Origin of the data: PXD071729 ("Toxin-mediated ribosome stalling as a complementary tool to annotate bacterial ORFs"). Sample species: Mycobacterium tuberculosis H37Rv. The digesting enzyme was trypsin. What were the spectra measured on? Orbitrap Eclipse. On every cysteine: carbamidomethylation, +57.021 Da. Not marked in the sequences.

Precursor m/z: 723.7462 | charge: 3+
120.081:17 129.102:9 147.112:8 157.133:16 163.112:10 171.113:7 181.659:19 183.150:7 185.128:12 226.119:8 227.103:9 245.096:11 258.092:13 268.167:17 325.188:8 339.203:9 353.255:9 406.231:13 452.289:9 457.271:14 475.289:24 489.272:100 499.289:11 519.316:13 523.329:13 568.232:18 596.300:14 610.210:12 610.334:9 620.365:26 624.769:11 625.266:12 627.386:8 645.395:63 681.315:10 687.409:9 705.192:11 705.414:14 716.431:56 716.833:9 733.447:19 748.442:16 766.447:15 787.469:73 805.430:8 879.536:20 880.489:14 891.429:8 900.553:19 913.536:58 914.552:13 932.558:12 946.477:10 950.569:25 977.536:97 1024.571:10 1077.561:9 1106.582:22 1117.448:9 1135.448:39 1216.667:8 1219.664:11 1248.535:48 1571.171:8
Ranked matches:
- GPLLAAGSVLAIEPM[Oxidation]LTLGTTK (prob. 0.99)
PTMs: oxidation on M15 | Elemental formula: C97H169N23O30S | Monoisotopic mass: 2168.2126 Da | Cleavages seen: 14 of 21 | Organism: Mycobacterium tuberculosis | Order not shown by the fragments: G1-L3, L4-A5, G7-V9, G19-T21
Peak assignments: y1-H2O at 129.10; y1 at 147.11; int LA-CO at 157.13; int LG at 171.11; int LA at 185.13; int EP at 227.10; int PM[Oxidation] at 245.10; b3 at 268.17; y4 at 406.23; b5 at 452.29; y9-CH4SO 2+ at 457.27; y9 2+ at 489.27; y5 at 519.32; b6 at 523.33; y11 2+ at 610.33; y6 at 620.37; y7-NH3 at 716.43; y7 at 733.45; b9-H2O at 748.44; b9 at 766.45; b10 at 879.54; y8 at 880.49; y9-CH4SO at 913.54; b11-H2O at 932.56; b11 at 950.57; y9 at 977.54; y10 at 1106.58; y11 at 1219.66